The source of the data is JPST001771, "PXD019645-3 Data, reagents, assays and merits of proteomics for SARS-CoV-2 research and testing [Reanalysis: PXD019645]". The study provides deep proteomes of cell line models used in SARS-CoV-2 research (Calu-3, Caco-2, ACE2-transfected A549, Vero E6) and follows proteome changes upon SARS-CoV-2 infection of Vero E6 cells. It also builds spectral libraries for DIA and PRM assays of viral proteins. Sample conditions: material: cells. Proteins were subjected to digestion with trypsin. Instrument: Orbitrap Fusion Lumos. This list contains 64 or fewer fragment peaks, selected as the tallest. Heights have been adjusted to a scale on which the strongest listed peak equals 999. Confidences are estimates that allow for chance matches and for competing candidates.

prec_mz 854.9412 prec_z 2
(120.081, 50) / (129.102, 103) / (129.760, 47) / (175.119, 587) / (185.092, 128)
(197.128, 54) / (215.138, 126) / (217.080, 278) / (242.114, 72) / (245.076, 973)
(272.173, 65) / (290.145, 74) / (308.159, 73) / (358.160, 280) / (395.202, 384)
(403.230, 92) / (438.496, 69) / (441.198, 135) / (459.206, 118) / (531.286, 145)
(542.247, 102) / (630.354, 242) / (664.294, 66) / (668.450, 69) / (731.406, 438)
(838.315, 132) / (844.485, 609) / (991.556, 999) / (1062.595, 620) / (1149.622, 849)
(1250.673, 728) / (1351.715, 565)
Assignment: DELTTSAFLTVQLDR 99%
Modifications: none | Elemental formula: C74H121N19O27 | Mass error: -0.0 ppm | Backbone bonds with an ion: 13 of 14 | Measured neutral mass: 1707.868 Da | Order not fixed by the main ion series: D1-E2
Assigned peaks:
m/z 175.119: y1
m/z 290.145: y2
m/z 403.230: y3
m/z 531.286: y4
m/z 630.354: y5
m/z 731.406: y6
m/z 844.485: y7
m/z 991.556: y8
m/z 1062.595: y9
m/z 1149.622: y10
m/z 1250.673: y11
m/z 1351.715: y12
m/z 245.076: b2
m/z 358.160: b3
m/z 459.206: b4
m/z 441.198: b4-H2O
m/z 542.247: b5-H2O
m/z 217.080: a2
m/z 197.128: int. LT-H2O
m/z 215.138: int. LT
m/z 120.081: Imm-F